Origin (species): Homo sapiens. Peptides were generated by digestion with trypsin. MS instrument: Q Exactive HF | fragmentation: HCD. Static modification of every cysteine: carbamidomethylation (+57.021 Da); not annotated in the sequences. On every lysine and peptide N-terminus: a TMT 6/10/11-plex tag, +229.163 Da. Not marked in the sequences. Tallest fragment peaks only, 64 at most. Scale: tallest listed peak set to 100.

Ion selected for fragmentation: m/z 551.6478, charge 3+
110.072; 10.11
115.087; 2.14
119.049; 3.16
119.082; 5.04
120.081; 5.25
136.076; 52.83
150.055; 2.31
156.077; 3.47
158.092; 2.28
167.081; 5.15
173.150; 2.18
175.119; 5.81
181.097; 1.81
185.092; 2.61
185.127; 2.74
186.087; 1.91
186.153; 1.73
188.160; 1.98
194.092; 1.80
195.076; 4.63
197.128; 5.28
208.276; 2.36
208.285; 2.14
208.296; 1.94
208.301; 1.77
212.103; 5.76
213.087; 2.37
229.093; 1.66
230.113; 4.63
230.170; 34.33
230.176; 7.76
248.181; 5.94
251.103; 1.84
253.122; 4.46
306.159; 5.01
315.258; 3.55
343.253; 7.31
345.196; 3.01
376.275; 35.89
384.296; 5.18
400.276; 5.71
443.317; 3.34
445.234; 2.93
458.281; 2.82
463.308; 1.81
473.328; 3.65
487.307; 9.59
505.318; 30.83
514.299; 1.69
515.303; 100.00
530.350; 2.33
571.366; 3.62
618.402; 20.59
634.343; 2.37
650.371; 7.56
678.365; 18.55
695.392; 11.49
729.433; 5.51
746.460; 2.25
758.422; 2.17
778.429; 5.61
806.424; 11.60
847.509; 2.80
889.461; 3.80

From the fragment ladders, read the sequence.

With a charge of 3+, the precursor at m/z 551.6478 amounts to 1651.922 Da as a neutral molecule.

The y ladder begins at 19.018 (water plus a proton) and is read from the C-terminus:
y1 376.275: +357.257 = K(+229.16)
y2 505.318: +129.043 = E
y3 618.402: +113.084 = L/I
y4 746.460: +128.058 = Q
y5 847.509: +101.049 = T
MH+ exceeds the last y ion by 805.42, corresponding to a gap, left open

For the b series, read from the N-terminus and start from a proton (1.007):
b1 343.253: +342.246 = L/I with the terminal +229.16
b2 400.276: +57.023 = G
b3 515.303: +115.027 = D
b4 678.365: +163.062 = Y
b5 806.424: +128.059 = Q

The matched sequence, LGDYQTQLEK, has a theoretical mass of 1651.919 Da. Caveat: nothing in these steps tells L from I.

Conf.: 99%
Fragment annotation:
y1 376.275
y2 505.318
y3 618.402
y4 746.460
y5 847.509
b1 343.253
b2 400.276
b3 515.303
b4 678.365
b5 806.424
y4-NH3 729.433
b6-H2O 889.461
a1 315.258
a3 487.307
a4 650.371
a5 778.429
internal QT-H2O 212.103
internal QT 230.113
immonium Y 136.076
whole tag 230.170